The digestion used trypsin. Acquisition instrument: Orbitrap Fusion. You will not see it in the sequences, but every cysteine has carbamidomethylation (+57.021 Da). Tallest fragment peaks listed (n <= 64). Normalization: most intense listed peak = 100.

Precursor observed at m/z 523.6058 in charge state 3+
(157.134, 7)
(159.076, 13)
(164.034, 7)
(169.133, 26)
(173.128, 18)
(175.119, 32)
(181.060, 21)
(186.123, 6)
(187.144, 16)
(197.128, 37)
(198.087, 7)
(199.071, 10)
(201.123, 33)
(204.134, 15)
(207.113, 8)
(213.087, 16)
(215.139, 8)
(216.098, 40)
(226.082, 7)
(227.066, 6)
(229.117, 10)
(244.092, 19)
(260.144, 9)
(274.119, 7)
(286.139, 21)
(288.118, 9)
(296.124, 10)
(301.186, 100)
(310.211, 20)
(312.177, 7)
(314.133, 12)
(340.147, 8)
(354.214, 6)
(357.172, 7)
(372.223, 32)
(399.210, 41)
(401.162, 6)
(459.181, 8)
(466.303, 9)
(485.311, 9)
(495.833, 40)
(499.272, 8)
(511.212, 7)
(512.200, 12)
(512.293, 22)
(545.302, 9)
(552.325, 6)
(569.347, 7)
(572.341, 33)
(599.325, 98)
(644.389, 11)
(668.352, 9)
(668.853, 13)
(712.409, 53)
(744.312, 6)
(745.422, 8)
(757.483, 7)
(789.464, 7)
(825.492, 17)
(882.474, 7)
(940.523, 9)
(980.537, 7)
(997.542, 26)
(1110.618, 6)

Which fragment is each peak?
175.119 (y1), 312.177 (y2), 399.210 (y3), 512.293 (y4), 599.325 (y5), 712.409 (y6), 825.492 (y7), 940.523 (y8), 997.542 (y9), 499.272 (y9++), 1110.618 (y10), 216.098 (b2), 459.181 (b4), 744.312 (b7), 668.352 (y12-H2O++), 198.087 (b2-H2O), 199.071 (b2-NH3), 286.139 (int. DIG), 668.853 (y12-H2O++ 13C)

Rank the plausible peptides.
SQQDIGDILSISHR (confidence 0.99)
Likely also present: MKPVLPDTLSIAPGK, 3+, precursor 522.97. Ions: 204.134 (y2), 260.144 (b2), 301.186 (y3), 372.223 (y4), 485.311 (y5), 569.347 (b5), 572.341 (y6), 882.474 (b8)